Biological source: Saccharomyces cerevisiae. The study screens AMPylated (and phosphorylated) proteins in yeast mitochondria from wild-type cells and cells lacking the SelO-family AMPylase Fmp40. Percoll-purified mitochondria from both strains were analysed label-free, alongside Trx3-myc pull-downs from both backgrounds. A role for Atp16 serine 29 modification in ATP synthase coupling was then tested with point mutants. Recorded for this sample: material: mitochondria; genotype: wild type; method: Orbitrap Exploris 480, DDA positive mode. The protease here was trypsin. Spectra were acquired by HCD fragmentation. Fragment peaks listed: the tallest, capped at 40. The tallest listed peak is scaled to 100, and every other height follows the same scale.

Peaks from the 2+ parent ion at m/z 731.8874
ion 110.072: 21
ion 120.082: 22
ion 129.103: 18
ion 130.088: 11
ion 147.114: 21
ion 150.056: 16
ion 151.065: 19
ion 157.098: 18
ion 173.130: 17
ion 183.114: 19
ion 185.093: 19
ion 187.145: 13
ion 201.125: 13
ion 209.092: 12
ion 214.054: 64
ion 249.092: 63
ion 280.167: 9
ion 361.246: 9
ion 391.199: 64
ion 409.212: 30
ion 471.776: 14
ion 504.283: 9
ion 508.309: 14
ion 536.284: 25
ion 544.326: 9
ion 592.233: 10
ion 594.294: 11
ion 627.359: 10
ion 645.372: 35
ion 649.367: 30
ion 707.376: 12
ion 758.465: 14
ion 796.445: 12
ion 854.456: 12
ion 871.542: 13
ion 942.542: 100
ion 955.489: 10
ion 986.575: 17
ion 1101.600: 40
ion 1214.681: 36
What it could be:
1. TM(ox)IDDLIHFTLK (high, 99%)
Calculated mass: 1461.7538 Da
Bond coverage: 9 of 11
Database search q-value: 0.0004
Protein match: Cytochrome b-c1 complex subunit 1, mitochondrial (COR1, P07256)
Neutral mass: 1461.760 Da
Specificity: one end was not made by the enzyme
Order taken from the database: T1-M2, T10-L11
Matched peaks:
249.092 → b2+
1101.600 → y9+
1214.681 → y10+
645.372 → y5+
120.082 → imm(F)
147.114 → y1+
110.072 → imm(H)
185.093 → b2-CH4SO+
129.103 → y1-H2O+
986.575 → y8+
508.309 → y4+
758.465 → y6+
871.542 → y7+
130.088 → y1-NH3+
627.359 → y5-H2O+
592.233 → b5+
361.246 → y3+